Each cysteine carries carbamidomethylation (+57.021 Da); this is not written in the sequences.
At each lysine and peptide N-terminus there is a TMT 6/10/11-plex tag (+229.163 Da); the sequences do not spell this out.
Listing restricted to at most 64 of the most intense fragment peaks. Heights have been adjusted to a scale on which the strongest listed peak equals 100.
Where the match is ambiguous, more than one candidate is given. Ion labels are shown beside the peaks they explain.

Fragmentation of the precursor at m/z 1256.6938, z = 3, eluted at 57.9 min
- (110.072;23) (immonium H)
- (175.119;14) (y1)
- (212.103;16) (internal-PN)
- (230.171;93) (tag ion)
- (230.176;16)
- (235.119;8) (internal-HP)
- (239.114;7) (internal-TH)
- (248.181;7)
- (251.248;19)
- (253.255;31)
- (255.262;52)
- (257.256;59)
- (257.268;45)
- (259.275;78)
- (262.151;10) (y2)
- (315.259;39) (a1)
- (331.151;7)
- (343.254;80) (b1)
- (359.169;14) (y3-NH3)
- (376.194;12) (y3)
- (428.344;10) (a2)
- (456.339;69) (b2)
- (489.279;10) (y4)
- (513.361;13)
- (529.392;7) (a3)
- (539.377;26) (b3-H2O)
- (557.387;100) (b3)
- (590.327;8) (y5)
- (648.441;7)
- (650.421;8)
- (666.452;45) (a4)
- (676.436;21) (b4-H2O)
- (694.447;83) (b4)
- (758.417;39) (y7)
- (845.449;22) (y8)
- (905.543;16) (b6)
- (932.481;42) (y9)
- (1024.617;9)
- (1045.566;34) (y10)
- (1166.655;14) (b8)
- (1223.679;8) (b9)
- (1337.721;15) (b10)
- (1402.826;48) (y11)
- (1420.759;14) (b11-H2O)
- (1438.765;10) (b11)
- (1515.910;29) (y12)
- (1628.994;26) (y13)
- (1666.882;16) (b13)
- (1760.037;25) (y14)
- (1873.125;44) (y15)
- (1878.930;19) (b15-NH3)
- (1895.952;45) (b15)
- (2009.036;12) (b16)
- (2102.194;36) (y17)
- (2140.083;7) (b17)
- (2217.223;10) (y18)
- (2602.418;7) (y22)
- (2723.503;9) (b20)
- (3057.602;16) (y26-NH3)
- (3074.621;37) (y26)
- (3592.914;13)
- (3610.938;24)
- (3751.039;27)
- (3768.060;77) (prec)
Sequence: IITHPNFNGNTLDNDIMLIKLSSPATLNSR
Reliability: near certain
Runners-up: none found
Elemental formula: C160[13C]8H277N43[15N]2O50S
Calculated monoisotopic mass: 3767.0446 Da
Intensity explained: 77%
Backbone bonds with an ion: 25 of 29
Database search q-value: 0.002
Neutral mass: 3767.060 Da
Residues whose order the peaks leave open: P5-N6, F7-N8, N14-D15, P24-A25

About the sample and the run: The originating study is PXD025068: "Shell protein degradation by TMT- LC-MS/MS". This one is from Spondylus gaederopus. The study examines how mineral-bound (intracrystalline) proteins from the Spondylus gaederopus mollusc shell degrade. Shell powder was artificially aged by heating at 110 °C for 0 to 240 h. The time points were labelled with TMT 11-plex and pooled into one run to follow degradation and find peptide bonds prone to hydrolysis. Digested with trypsin. Source instrument: Q Exactive HF.